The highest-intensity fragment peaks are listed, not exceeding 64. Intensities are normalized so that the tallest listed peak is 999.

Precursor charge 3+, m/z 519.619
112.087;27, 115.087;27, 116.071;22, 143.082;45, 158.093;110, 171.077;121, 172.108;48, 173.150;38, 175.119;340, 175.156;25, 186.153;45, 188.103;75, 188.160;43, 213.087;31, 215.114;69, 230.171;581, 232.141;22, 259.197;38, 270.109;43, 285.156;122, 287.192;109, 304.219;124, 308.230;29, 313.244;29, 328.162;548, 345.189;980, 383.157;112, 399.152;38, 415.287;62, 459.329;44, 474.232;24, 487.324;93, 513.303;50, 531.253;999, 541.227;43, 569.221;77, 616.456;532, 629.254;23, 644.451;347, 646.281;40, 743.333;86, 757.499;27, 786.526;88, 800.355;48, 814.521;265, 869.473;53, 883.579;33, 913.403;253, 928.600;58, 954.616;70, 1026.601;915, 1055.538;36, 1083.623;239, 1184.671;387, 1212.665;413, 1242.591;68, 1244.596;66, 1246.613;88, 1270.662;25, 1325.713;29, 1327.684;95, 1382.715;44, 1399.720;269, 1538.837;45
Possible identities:
  [+229.1629]-GK[+229.1629]P[+15.9949]GPDGEP[+15.9949]GR - strong, 90%
PTMs: a TMT 6/10/11-plex tag on the N-terminus, a TMT 6/10/11-plex tag on K2, oxidation on P3 and oxidation on P9
Share of listed intensity explained: 81%
Bond coverage: 10 of 10
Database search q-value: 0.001
Protein match: Collagen alpha-4(IV) chain (Col4a4, Q9QZR9)
Location: 913-923
Taxon: Mus musculus
Observed mass: 1555.835 Da
Order not shown by the fragments: none
Annotation: 531.25 is y5, 345.19 is y3, 1026.60 is b6, 230.17 is intact tag, 328.16 is y3-NH3, 616.46 is a2, 1212.67 is b8, 1184.67 is a8, 644.45 is b2, 175.12 is y1, 814.52 is b4, 913.40 is y9, 1083.62 is b7, 171.08 is internal-P[+15.9949]G, 383.16 is internal-P[+15.9949]GPD, 158.09 is y1-NH3, 287.19 is b1, 786.53 is a4, 743.33 is y7, 569.22 is internal-P[+15.9949]GPDGE, 215.11 is y2-NH3, 800.36 is y8, 143.08 is internal-P[+15.9949]G-CO, 270.11 is internal-GPD, 646.28 is y6, 259.20 is a1, 399.15 is internal-PDGE, 213.09 is internal-PD, 1325.71 is b9, 757.50 is b3, 112.09 is immonium R-NH3, 1270.66 is y10, 474.23 is y4, 629.25 is y6-NH3, 232.14 is y2

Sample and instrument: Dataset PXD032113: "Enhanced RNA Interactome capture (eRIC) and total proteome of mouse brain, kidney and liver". The specimen is from Mus musculus. Proteins were digested with trypsin. What were the spectra measured on? Orbitrap Fusion Lumos.